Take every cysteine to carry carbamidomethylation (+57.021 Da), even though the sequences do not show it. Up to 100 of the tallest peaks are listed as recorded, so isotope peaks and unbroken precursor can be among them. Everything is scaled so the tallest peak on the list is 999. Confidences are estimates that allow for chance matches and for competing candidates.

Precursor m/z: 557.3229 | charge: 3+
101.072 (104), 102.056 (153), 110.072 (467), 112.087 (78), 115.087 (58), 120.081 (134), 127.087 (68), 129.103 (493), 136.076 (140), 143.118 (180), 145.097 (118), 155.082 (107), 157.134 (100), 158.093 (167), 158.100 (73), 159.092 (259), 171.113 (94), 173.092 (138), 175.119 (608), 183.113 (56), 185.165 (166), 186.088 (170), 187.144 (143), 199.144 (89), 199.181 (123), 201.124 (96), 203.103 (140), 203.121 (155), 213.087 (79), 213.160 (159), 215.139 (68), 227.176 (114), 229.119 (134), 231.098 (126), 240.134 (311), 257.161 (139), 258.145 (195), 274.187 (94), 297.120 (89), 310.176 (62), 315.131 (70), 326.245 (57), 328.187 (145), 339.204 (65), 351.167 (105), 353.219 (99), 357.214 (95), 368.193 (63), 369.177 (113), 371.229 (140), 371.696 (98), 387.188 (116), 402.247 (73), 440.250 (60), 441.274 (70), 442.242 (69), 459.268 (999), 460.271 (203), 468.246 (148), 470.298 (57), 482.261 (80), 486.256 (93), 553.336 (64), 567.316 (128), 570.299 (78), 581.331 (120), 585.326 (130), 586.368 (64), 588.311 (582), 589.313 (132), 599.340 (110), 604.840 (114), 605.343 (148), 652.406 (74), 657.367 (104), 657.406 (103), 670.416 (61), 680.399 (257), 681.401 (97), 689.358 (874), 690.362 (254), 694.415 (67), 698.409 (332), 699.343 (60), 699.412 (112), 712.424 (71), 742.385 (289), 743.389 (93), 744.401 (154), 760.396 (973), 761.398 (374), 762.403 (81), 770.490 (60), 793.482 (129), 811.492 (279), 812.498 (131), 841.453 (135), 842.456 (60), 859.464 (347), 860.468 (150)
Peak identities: 175.119 [y1] | 274.187 [y2] | 402.247 [y3] | 459.268 [y4] | 588.311 [y5] | 689.358 [y6] | 760.396 [y7] | 859.464 [y8] | 258.145 [b2] | 387.188 [b3] | 486.256 [b4] | 585.326 [b5] | 698.409 [b6] | 811.492 [b7] | 158.093 [y1-NH3] | 257.161 [y2-NH3] | 442.242 [y4-NH3] | 570.299 [y5-H2O] | 742.385 [y7-H2O] | 371.696 [y7-H2O++] | 841.453 [y8-H2O] | 240.134 [b2-H2O] | 369.177 [b3-H2O] | 468.246 [b4-H2O] | 567.316 [b5-H2O] | 680.399 [b6-H2O] | 793.482 [b7-H2O] | 102.056 [a1] | 670.416 [a6] | 143.118 [VA-CO internal] | 145.097 [AT-CO internal] | 155.082 [AT-H2O internal] | 171.113 [VA internal] | 173.092 [AT internal] | 185.165 [VL-CO internal] | 186.088 [GQ internal] | 199.144 [VV internal] | 199.181 [LL-CO internal] | 201.124 [EV-CO internal] | 203.103 [TE-CO internal] | 213.087 [TE-H2O internal] | 213.160 [VL internal] | 227.176 [LL internal] | 229.119 [EV internal] | 231.098 [TE internal] | 297.120 [EGQ-H2O internal] | 310.176 [EVV-H2O internal] | 315.131 [EGQ internal] | 326.245 [VLL internal] | 328.187 [EVV internal] | 339.204 [KEV-H2O internal] | 357.214 [KEV internal] | 441.274 [EVVL internal] | 101.072 [immonium Q] | 112.087 [immonium R-NH3] | 460.271 [y4 13C] | 589.313 [y5 13C] | 681.401 [b6-H2O 13C] | 690.362 [y6 13C] | 699.412 [b6 13C] | 743.389 [y7-H2O 13C] | 761.398 [y7 13C] | 762.403 [y7 13C2] | 812.498 [b7 13C] | 842.456 [y8-H2O 13C] | 860.468 [y8 13C]
ID: EKEVVLLVATEGQVR
Conf.: confident, 99%
Mods: none
Chemical formula: C73H128N20O24
Monoisotopic mass: 1668.9410 Da
Backbone bonds with an ion: 13 of 14
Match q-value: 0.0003
Protein match: Aggrecan core protein (ACAN, F7C3C6)
Order not shown by the fragments: E1-K2

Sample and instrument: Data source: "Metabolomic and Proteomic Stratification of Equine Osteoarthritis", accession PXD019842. Sampled organism(s): Equus caballus. Conditions of this sample: material: synovial fluid; extract: native (no depletion). Proteolysis was carried out with trypsin. Run on Q Exactive.